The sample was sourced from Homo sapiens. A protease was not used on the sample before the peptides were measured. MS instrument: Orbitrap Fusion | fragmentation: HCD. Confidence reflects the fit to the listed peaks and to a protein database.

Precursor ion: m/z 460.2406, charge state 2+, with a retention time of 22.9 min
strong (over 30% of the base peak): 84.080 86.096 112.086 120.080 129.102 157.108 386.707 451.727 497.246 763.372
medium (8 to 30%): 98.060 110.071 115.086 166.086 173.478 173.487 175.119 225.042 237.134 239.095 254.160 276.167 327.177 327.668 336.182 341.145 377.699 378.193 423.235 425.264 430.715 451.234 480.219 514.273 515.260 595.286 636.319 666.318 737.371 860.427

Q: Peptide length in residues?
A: Length: 8 residues.

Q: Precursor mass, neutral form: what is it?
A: 918.467 Da [(m/z − 1.00728) × 2].

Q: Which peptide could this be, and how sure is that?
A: RPAGDRTF (confident)

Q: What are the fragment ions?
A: 112.086 (imm(R-NH3)); 120.080 (imm(F)); 166.086 (y1); 237.134 (b2-NH3); 254.160 (b2); 327.177 (b6++); 341.145 (internal PAGD); 377.699 (b7++); 423.235 (y3); 451.234 (precursor-H2O++); 451.727 (precursor-NH3++); 480.219 (b5-NH3); 497.246 (b5); 595.286 (y5); 636.319 (b6-NH3); 666.318 (y6); 737.371 (b7-NH3); 763.372 (y7)

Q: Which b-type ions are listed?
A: b2, b5, b6 and b7.